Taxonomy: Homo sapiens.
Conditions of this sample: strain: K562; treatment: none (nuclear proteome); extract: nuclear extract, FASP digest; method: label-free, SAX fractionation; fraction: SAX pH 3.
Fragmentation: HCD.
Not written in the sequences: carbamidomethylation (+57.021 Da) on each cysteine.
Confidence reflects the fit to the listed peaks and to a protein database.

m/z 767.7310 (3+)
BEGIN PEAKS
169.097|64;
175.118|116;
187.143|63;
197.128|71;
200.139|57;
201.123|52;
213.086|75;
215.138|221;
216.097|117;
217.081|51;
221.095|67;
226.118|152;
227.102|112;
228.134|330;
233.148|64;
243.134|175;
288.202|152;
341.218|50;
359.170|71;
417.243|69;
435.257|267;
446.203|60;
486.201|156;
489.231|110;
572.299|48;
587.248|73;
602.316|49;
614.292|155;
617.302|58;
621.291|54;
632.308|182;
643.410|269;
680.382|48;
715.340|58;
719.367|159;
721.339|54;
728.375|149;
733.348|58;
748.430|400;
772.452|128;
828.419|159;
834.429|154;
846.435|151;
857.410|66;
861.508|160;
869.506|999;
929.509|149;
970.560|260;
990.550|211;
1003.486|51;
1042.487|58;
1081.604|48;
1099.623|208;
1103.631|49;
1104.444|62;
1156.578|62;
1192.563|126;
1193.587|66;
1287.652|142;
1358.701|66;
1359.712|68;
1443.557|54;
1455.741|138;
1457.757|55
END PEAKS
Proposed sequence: ITPGGFSSVPAGMETPELIELR, almost certain
Modified residues: none | Chemical formula: C102H165N25O33S | Explained intensity: 55% | Bond coverage: 11 of 21 | From protein: Splicing factor 3B subunit 2 (SF3B2, Q13435) | Location: 746-767 | Organism: Homo sapiens | Observed mass: 2300.171 Da
What each peak is: 175.118 [y1] | 288.202 [y2] | 417.243 [y3] | 643.410 [y5] | 772.452 [y6] | 869.506 [y7] | 435.257 [y7^2] | 970.560 [y8] | 1287.652 [y11] | 1358.701 [y12] | 1455.741 [y13] | 728.375 [y13^2] | 215.138 [b2] | 846.435 [b9] | 719.367 [y13-H2O^2] | 197.128 [b2-H2O] | 828.419 [b9-H2O] | 187.143 [a2] | 169.097 [PA internal] | 226.118 [PAG internal] | 227.102 [PE internal] | 243.134 [EL internal] | 359.170 [PGGF internal] | 446.203 [PGGFS internal] | 486.201 [PAGME internal] | 587.248 [PAGMET internal] | 1359.712 [y12 iso1]